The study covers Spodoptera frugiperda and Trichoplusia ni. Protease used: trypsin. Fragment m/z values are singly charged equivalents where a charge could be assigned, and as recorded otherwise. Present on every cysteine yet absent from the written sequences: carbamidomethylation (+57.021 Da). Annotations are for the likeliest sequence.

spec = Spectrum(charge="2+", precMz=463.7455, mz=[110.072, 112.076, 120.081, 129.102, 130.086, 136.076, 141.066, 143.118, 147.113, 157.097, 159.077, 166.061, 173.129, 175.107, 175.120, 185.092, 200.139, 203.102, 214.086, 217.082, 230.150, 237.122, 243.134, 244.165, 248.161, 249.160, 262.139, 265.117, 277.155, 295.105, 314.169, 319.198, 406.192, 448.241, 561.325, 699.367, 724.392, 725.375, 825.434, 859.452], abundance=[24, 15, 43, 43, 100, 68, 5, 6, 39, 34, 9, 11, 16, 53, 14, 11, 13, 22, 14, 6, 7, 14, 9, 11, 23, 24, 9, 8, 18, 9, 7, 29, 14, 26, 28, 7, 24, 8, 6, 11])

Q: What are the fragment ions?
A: 130.086 y1-NH3; 136.076 Imm-Y; 175.107 a2; 129.102 y1-H2O; 147.113 y1; 319.198 y3; 561.325 y5; 448.241 y4; 724.392 y6; 249.160 internal YL-CO; 248.161 y2; 203.102 b2; 277.155 internal YL; 237.122 internal TY-CO; 185.092 b2-H2O; 243.134 internal LE; 265.117 internal TY; 230.150 y2-H2O; 314.169 internal LEA; 825.434 y7

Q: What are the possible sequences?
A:
  TTYLEATK [99%]

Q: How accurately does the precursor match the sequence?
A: theoretical_mz=463.7451; error=+0.8 ppm.

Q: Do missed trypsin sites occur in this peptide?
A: No missed cleavages.

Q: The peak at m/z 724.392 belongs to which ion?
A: m/z 724.392 is identified as y6, representing the last 6 residues (YLEATK), charge 1+.

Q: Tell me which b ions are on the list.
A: b2.